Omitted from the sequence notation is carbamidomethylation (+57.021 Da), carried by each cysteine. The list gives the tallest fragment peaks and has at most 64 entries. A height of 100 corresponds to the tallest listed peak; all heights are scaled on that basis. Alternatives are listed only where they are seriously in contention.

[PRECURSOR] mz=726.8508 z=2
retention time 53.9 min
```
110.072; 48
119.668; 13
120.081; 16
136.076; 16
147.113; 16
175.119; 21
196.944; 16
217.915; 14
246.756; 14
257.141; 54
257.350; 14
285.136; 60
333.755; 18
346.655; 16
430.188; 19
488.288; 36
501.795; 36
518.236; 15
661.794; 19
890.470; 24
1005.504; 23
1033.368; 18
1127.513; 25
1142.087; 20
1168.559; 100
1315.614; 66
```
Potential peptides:
* HFYDSSLDVVDR (0.99)
Modifications: none
Error: +13.0 ppm
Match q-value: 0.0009
Precursor neutral mass: 1451.687 Da
Residues the ladder does not order: S5-D8, V9-D11
Annotation: imm H = 110.072, imm F = 120.081, imm Y = 136.076, y1 = 175.119, a2 = 257.141, b2 = 285.136, b3-H2O = 430.188, y4 = 488.288, y8 = 890.470, y9 = 1005.504, y10 = 1168.559, y11 = 1315.614

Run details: The digesting enzyme was trypsin. The mass spectrometer used was Orbitrap Fusion Lumos, with HCD as the fragmentation method.